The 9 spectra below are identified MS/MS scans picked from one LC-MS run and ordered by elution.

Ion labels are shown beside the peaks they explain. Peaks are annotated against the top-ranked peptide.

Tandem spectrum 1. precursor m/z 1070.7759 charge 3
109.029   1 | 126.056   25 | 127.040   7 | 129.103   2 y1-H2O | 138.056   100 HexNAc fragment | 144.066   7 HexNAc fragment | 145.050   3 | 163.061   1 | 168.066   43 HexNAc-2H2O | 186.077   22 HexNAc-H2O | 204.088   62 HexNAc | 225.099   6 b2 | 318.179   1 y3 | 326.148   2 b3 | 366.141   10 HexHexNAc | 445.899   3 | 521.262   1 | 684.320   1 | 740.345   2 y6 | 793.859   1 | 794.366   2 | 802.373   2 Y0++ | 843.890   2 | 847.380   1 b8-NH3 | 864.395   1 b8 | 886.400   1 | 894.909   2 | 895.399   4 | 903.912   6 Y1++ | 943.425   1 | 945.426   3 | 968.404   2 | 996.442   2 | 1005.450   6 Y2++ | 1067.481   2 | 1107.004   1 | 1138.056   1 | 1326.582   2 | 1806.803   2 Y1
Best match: SHTNTSHVMQYGNK plus an N-glycan near 1607 Da; its composition is open - 0.90
Precursor neutral mass: 3209.306 Da

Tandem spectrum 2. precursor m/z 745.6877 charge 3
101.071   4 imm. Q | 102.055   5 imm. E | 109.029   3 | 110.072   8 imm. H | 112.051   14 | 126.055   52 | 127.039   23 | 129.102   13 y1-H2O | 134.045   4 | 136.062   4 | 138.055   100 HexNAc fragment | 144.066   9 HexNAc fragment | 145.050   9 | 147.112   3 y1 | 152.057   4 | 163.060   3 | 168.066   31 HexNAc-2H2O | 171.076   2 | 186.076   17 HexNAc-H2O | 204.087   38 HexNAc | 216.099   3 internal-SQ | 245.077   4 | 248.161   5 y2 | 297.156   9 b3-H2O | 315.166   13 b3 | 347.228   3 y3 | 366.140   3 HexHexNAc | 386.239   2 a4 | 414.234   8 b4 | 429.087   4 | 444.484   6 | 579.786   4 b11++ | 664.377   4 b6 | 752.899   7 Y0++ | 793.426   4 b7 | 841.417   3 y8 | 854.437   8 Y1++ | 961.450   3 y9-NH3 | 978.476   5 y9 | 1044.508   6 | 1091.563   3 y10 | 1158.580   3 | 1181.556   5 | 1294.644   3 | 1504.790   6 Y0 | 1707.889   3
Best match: VSQVLHEGGHN(+730.26)VTK - 0.90
Chemical formula: C92H151N23O41; Precursor mass error: -1.1 ppm; Precursor neutral mass: 2234.041 Da

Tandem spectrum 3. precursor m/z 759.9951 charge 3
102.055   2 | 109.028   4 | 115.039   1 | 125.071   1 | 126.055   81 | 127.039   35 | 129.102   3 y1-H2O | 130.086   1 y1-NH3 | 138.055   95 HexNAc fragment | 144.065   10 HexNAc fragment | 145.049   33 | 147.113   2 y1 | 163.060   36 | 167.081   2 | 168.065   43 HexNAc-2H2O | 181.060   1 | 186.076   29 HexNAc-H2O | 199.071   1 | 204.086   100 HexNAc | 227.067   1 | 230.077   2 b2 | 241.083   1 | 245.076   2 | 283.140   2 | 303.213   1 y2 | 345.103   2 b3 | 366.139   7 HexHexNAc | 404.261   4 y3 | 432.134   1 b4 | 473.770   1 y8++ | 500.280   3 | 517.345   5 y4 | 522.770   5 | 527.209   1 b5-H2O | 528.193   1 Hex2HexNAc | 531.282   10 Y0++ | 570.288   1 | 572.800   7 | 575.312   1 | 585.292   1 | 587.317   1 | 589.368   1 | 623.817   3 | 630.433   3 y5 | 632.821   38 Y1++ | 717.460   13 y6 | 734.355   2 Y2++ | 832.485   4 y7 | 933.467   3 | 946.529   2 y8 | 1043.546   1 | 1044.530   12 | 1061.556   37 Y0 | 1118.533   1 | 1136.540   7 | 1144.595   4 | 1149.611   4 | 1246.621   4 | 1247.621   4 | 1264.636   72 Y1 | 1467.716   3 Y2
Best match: DN(+1216.42)DSLITRK - 0.90
Chemical formula: C89H152N16O52; Precursor mass error: -4.7 ppm; Precursor neutral mass: 2276.963 Da

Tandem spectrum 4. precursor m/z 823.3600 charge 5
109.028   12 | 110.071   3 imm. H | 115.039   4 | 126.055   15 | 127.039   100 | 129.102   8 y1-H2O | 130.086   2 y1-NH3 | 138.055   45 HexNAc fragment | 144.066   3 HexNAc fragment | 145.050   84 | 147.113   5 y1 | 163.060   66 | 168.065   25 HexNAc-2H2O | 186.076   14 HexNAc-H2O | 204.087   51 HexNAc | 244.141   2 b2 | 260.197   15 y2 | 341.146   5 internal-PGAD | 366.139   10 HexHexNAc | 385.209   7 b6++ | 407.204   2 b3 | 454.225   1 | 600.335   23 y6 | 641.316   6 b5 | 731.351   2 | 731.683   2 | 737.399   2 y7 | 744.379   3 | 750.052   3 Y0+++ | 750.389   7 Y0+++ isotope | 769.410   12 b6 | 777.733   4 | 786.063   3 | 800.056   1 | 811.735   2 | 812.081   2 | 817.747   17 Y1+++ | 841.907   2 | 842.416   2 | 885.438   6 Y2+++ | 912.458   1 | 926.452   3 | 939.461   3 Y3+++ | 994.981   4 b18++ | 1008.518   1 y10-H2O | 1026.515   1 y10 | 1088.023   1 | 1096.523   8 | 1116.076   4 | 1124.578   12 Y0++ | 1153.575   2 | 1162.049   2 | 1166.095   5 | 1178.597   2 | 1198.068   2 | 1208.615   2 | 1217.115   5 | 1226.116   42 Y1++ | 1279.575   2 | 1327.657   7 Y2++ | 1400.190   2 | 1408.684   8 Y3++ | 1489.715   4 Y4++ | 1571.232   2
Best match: SRYPHKPEIN(+1864.63)STTHPGADLK - 0.90
Chemical formula: C168H270N32O86; Precursor mass error: -2.5 ppm; Precursor neutral mass: 4111.764 Da

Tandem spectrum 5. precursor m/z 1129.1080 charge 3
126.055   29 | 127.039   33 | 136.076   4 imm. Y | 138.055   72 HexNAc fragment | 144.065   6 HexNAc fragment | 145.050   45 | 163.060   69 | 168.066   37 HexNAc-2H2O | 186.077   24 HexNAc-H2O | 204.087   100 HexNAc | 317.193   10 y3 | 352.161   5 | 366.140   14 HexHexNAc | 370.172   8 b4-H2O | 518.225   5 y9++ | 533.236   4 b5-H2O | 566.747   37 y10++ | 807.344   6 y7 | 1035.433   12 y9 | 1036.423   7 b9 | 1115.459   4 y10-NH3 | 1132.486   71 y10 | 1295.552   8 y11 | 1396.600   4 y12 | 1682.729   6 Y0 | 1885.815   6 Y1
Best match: N(+1702.58)ATTYPPMC(+57.02)SQDAAR - 0.90
Chemical formula: C132H213N23O75S2; Precursor mass error: +0.6 ppm; Precursor neutral mass: 3384.302 Da

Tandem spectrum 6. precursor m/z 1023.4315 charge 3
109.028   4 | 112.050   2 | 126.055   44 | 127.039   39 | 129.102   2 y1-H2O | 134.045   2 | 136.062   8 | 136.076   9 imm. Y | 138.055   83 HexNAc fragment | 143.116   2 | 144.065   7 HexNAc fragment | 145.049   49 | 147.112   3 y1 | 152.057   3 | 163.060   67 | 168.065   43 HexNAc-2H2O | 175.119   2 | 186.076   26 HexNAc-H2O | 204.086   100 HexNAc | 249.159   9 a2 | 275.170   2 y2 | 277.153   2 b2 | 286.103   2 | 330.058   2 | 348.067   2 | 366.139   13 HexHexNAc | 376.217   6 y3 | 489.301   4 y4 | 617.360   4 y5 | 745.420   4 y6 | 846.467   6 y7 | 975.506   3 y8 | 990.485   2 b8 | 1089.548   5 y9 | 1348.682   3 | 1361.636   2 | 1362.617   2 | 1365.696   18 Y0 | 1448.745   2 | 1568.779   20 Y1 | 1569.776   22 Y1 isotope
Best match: YLN(+1702.58)ETQQLTQK - 0.90
Chemical formula: C123H202N18O71; Precursor mass error: -0.7 ppm; Precursor neutral mass: 3067.273 Da

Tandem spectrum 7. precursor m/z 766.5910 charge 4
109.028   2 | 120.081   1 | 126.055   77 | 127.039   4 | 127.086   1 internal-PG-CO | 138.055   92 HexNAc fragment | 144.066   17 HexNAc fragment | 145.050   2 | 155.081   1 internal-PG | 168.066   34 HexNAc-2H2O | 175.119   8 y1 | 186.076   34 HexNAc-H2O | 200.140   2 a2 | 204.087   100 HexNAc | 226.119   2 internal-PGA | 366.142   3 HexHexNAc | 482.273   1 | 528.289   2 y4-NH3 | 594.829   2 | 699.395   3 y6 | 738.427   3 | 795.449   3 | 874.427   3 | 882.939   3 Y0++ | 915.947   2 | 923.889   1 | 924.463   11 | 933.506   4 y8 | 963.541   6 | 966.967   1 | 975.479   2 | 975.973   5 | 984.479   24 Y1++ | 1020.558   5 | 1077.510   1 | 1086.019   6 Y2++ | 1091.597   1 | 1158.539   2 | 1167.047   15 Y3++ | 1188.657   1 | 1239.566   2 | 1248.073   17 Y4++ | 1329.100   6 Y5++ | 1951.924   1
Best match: NIN(+1298.48)SSC(+57.02)RPHPGAWLR - 0.90
Chemical formula: C125H199N31O56S; Precursor mass error: -1.6 ppm; Precursor neutral mass: 3062.335 Da

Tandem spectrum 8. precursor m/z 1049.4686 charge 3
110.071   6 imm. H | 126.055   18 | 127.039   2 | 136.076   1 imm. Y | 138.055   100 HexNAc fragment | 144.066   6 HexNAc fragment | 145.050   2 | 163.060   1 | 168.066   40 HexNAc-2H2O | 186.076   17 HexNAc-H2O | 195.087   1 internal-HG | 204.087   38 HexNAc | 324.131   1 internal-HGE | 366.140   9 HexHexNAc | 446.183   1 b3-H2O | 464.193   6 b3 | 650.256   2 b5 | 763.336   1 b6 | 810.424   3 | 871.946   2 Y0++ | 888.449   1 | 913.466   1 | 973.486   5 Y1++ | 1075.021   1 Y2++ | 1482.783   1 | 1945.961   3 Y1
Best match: YYHGELSYLNVTRK carrying about 1404 Da of N-glycan of unsettled composition - 0.90
Precursor neutral mass: 3145.384 Da

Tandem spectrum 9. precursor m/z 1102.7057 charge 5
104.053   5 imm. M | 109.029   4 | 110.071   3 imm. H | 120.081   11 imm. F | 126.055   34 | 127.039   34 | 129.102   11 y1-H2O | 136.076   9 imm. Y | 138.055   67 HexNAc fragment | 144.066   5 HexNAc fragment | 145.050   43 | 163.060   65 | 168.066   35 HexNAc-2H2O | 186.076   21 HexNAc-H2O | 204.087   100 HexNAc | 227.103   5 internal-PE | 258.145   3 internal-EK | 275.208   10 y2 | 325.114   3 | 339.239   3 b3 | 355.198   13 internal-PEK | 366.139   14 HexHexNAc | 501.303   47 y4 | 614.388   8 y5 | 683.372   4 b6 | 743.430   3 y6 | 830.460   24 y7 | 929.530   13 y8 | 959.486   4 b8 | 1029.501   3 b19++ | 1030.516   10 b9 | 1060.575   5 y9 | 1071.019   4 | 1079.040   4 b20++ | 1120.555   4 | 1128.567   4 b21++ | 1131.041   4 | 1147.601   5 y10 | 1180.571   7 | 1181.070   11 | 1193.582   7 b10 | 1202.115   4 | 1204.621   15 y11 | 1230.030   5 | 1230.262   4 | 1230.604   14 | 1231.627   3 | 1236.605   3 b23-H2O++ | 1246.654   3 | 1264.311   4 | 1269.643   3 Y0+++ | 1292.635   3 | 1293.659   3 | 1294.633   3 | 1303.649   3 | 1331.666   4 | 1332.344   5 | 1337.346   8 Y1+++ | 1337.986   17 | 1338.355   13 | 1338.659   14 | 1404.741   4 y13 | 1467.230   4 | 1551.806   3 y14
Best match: KPLSQEFEAYVN(+1702.58)ASGEHGIVVFSLGSMVSEIPEKK - 0.90
Chemical formula: C235H374N44O104S; Precursor mass error: -2.3 ppm; Precursor neutral mass: 5508.492 Da

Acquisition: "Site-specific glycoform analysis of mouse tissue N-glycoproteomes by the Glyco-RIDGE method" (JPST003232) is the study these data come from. Species: Mus musculus. Sample conditions: material: liver. Proteins were cut into peptides with trypsin. Instrument used: LTQ Orbitrap Velos.